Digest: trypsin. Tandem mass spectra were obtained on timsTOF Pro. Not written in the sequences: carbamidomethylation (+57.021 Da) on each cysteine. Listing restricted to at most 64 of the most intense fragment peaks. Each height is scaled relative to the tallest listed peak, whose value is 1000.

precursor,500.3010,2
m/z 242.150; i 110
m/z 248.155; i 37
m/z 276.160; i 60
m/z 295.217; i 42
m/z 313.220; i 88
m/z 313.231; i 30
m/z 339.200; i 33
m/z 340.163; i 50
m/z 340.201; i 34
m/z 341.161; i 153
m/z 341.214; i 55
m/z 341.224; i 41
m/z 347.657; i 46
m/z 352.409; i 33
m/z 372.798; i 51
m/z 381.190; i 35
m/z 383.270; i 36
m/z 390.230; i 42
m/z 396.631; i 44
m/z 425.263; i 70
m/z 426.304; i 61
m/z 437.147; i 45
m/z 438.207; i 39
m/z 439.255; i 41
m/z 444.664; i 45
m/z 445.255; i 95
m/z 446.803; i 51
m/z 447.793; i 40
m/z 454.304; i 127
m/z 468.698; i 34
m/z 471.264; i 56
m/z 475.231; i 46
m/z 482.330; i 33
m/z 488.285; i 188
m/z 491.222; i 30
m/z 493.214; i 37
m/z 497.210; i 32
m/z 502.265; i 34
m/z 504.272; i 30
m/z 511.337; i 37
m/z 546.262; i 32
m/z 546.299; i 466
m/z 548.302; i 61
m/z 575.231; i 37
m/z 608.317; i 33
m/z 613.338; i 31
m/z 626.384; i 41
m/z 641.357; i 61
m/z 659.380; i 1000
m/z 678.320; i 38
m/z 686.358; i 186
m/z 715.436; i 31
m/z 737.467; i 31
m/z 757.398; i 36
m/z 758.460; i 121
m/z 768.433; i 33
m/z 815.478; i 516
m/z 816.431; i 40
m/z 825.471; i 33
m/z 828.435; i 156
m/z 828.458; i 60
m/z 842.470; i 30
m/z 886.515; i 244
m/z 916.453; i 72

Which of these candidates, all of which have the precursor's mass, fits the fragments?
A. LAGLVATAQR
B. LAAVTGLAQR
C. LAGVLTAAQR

(C)
b and y ions matched to peaks: 8 for A, 4 for B and 11 for C.

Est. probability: 99%
Labelled peaks: y6 659.380; y8 815.478; y5 546.299; y9 886.515; b5 454.304; y7 758.460; b3 242.150; y4 445.255; a5 426.304; b4 341.214; b7 626.384; b9 825.471